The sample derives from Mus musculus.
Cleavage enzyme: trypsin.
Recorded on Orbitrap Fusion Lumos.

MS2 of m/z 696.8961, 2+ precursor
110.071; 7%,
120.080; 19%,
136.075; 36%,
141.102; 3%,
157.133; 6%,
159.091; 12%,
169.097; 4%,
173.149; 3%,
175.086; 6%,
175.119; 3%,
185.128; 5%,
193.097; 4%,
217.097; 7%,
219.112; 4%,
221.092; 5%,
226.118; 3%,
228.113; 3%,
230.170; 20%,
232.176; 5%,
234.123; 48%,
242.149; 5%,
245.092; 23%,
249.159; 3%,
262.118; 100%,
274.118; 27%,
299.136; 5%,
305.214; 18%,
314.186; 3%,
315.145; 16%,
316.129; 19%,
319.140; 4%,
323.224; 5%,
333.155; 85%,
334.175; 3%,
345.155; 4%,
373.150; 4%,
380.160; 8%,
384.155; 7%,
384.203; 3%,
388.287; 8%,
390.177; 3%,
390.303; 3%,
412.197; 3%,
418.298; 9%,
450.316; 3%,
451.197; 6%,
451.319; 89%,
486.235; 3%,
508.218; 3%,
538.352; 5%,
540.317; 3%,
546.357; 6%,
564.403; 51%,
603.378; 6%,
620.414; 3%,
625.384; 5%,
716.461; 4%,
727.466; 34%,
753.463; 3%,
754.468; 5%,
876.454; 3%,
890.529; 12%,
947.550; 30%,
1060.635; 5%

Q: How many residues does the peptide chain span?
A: It contains 9 residues.

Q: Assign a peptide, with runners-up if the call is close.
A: NFAIGYYLK[TMTpro] (99%)

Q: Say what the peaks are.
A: 451.32 [y1], 564.40 [y2], 727.47 [y3], 890.53 [y4], 947.55 [y5], 1060.64 [y6], 262.12 [b2], 333.16 [b3], 245.09 [b2-17], 315.15 [b3-18], 316.13 [b3-17], 486.24 [b5-17], 234.12 [a2], 157.13 [internal AI-28], 185.13 [internal AI], 193.10 [internal GY-28], 219.11 [internal FA], 221.09 [internal GY], 242.15 [internal AIG], 334.18 [internal IGY], 384.16 [internal GYY], 120.08 [F immonium], 136.08 [Y immonium], 305.21 [whole tag]